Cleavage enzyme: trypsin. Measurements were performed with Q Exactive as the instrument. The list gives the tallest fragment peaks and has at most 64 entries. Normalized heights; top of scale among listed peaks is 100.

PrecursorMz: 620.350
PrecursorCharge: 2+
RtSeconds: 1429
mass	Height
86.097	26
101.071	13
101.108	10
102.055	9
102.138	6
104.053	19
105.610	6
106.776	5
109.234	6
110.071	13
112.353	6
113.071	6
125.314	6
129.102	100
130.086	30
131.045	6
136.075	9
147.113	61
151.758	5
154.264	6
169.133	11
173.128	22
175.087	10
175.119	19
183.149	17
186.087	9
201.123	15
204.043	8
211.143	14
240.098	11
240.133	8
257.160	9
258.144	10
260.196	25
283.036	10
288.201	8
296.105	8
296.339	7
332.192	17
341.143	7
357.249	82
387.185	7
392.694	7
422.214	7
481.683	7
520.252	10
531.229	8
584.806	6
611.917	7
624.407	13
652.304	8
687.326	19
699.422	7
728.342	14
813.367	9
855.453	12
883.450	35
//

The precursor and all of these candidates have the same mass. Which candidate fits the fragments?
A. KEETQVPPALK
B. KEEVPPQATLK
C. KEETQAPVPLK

Answer: C

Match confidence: 99%
Peak annotations: Imm-L/I = 86.097, Imm-Q = 101.071, a1 = 101.108, Imm-E = 102.055, y1-H2O = 129.102, y1-NH3 = 130.086, y1 = 147.113, b2-H2O = 240.133, b2 = 258.144, y2 = 260.196, y3 = 357.249, b3 = 387.185, b7^2+ = 392.694, y6 = 624.407, b6 = 687.326, a8 = 855.453, b8 = 883.450